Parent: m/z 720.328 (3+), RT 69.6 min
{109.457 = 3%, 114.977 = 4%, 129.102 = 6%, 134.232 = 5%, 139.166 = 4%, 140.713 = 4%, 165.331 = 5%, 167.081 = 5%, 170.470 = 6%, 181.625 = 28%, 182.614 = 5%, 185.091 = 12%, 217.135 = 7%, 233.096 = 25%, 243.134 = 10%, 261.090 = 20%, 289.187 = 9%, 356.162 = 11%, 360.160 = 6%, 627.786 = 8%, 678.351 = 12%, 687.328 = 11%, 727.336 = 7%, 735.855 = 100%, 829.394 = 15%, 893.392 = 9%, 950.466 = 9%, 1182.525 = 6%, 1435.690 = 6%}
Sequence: EMLEGEPPFANHEPYEAAK [90%]
Mods: none | Chemical formula: C96H139N23O32S | Calculated monoisotopic mass: 2157.9677 Da | Matched intensity: 59% | Backbone bonds with an ion: 5 of 18 | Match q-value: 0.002 | Protein: Serine/threonine-protein kinase VIK (VIK, Q9XI87) | Residues: 358-376 | Specificity: one end was not made by the enzyme
Interpreted peaks:
y(1)-H2O	129.102
a(2)	233.096
internal-LE	243.134
b(2)	261.090
y(3)	289.187
b(3)-H2O	356.162
y(6)	678.351
y(12)++	687.328
y(13)-NH3++	727.336
y(13)++	735.855

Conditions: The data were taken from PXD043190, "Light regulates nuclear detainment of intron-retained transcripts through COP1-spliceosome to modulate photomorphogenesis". The sample originates from Arabidopsis thaliana. Sample details: genotype: DCS2 overexpression (YFP tag); treatment: immunoprecipitation bait DCS2 (YFP tag). Peptides were produced with trypsin as the protease. Instrument and fragmentation method: Orbitrap Fusion, HCD.